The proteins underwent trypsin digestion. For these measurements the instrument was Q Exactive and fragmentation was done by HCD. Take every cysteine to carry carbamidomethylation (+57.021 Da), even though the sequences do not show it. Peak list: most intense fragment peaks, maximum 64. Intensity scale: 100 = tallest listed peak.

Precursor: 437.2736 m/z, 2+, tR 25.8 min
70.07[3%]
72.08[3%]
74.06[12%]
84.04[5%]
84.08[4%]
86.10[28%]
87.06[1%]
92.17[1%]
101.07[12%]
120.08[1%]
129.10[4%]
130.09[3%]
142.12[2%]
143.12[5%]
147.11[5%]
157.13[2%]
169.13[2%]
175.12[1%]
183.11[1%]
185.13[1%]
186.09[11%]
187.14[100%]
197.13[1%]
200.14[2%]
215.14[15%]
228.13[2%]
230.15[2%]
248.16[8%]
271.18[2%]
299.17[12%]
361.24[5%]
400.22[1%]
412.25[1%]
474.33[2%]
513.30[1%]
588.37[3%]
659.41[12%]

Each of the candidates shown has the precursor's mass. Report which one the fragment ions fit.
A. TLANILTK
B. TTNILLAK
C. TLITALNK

The peptide is TLANILTK (A). A count of matched b and y ions gives 9 for A, 1 for B and 3 for C.

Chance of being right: 99%
Ions assigned: y1 (147.11) | y2 (248.16) | y3 (361.24) | y4 (474.33) | y5 (588.37) | y6 (659.41) | b2 (215.14) | b4 (400.22) | b5 (513.30) | y1-18 (129.10) | y1-17 (130.09) | y2-18 (230.15) | b2-18 (197.13) | a1 (74.06) | a2 (187.14) | internal LA-28 (157.13) | internal LA (185.13) | internal AN (186.09) | internal NI-28 (200.14) | internal NI (228.13) | internal LAN (299.17) | internal LANI (412.25) | immonium K-17 (84.08) | immonium L/I (86.10) | immonium N (87.06)